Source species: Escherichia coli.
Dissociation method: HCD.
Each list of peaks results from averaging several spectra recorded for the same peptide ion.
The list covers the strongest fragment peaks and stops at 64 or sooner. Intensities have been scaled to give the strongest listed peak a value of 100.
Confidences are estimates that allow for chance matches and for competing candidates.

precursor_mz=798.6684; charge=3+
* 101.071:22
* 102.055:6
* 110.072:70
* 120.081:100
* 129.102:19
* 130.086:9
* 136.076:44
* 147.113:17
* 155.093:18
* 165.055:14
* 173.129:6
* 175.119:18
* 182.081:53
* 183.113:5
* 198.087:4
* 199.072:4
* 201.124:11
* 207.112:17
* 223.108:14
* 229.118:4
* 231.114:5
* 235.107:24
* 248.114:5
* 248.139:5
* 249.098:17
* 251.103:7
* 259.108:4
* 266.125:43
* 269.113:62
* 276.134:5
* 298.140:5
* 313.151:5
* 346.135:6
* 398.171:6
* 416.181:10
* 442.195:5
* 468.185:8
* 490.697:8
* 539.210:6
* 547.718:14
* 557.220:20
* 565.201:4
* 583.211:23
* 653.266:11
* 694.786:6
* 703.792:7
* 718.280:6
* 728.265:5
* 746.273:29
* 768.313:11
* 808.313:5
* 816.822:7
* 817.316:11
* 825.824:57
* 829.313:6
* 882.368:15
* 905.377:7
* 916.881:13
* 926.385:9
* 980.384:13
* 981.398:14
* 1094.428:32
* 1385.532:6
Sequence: HQSDDYPHNPNTEDLSQFSY
Est. probability: 0.99
Modified residues: none; Elemental formula: C103H140N28O39; Calculated monoisotopic mass: 2392.9832 Da; Organism: Escherichia coli
Explained peaks:
* 101.071:22 [imm. Q]
* 102.055:6 [imm. E]
* 110.072:70 [imm. H]
* 120.081:100 [imm. F]
* 129.102:19 [?]
* 130.086:9 [?]
* 136.076:44 [imm. Y]
* 147.113:17 [?]
* 155.093:18 [?]
* 165.055:14 [?]
* 173.129:6 [LS-CO internal]
* 175.119:18 [?]
* 182.081:53 [y1]
* 183.113:5 [LS-H2O internal]
* 198.087:4 [?]
* 199.072:4 [?]
* 201.124:11 [LS internal]
* 207.112:17 [FS-CO internal]
* 223.108:14 [?]
* 229.118:4 [DL internal]
* 231.114:5 [?]
* 235.107:24 [FS internal]
* 248.114:5 [b2-H2O]
* 248.139:5 [QF-CO internal]
* 249.098:17 [b2-NH3]
* 251.103:7 [y2-H2O]
* 259.108:4 [?]
* 266.125:43 [b2]
* 269.113:62 [y2]
* 276.134:5 [QF internal]
* 298.140:5 [?]
* 313.151:5 [PNT internal]
* 346.135:6 [?]
* 398.171:6 [y3-H2O]
* 416.181:10 [y3]
* 442.195:5 [PNTE internal]
* 468.185:8 [b4]
* 490.697:8 [b8(2+)]
* 539.210:6 [b9-NH3(2+)]
* 547.718:14 [b9(2+)]
* 557.220:20 [PNTED internal]
* 565.201:4 [b5-H2O]
* 583.211:23 [b5]
* 653.266:11 [b11(2+)]
* 694.786:6 [b12-H2O(2+)]
* 703.792:7 [b12(2+)]
* 718.280:6 [a6]
* 728.265:5 [b6-H2O]
* 746.273:29 [b6]
* 768.313:11 [b13(2+)]
* 808.313:5 [?]
* 816.822:7 [b14-H2O(2+)]
* 817.316:11 [b14-NH3(2+)]
* 825.824:57 [b14(2+)]
* 829.313:6 [?]
* 882.368:15 [b15(2+)]
* 905.377:7 [?]
* 916.881:13 [b16-H2O(2+)]
* 926.385:9 [?]
* 980.384:13 [b8]
* 981.398:14 [b17-NH3(2+)]
* 1094.428:32 [b9]
* 1385.532:6 [?]